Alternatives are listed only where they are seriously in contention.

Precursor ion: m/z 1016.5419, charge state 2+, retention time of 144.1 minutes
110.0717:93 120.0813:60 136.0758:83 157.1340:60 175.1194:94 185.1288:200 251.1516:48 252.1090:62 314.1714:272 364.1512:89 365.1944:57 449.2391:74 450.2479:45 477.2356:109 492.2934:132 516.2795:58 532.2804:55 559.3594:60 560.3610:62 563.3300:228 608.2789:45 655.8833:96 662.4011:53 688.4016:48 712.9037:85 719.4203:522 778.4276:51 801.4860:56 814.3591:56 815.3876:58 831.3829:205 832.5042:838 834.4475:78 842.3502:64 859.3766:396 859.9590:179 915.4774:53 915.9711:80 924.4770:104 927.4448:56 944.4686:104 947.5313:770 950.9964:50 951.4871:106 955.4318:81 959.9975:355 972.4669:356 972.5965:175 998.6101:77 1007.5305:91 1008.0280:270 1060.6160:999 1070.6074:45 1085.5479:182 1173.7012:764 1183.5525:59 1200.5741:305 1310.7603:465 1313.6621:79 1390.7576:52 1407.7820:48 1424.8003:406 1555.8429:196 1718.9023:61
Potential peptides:
1. IAEYMNHLIDIGVAGFRI, toss-up
2. IAEYMNHLIDIGVAGFRL, toss-up
The sequence fits with Ile and with Leu.
Explained peaks (top candidate): y4 = 492.2934, y5 +A = 563.3300, y6 +V = 662.4011, y7 +G = 719.4203, y8 +I = 832.5042, y9 +D = 947.5313, y10 +I = 1060.6160, y11 +L = 1173.7012, y12 +H = 1310.7603, y12++ = 655.8833, y13 +N = 1424.8003, y13++ = 712.9037, y14 +M = 1555.8429, y14++ = 778.4276, y15 +Y = 1718.9023, y15++ = 859.9590, y16++ +E = 924.4770, y17++ +A = 959.9975, b2 +IA = 185.1288, b3 +E = 314.1714, b4 +Y = 477.2356, b5 +M = 608.2789, b7 +NH = 859.3766, b8 +L = 972.4669, b9 +I = 1085.5479, b10 +D = 1200.5741, b11 +I = 1313.6621, b17++ = 950.9964, y13-NH3 = 1407.7820, y16-H2O++ = 915.4774, y16-NH3++ = 915.9711, y17-NH3++ = 951.4871, b7-NH3 = 842.3502, b8-NH3 = 955.4318, b10-NH3 = 1183.5525, a2 = 157.1340, a4 = 449.2391, a7 = 831.3829, a8 = 944.4686, p-H2O++ = 1007.5305, p-NH3++ = 1008.0280, int HL = 251.1516, int NH = 252.1090, int AEY = 364.1512, int NHL = 365.1944, imm(H) = 110.0717, imm(F) = 120.0813, imm(Y) = 136.0758

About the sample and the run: Sample: Homo sapiens. Peptide fragmentation: HCD.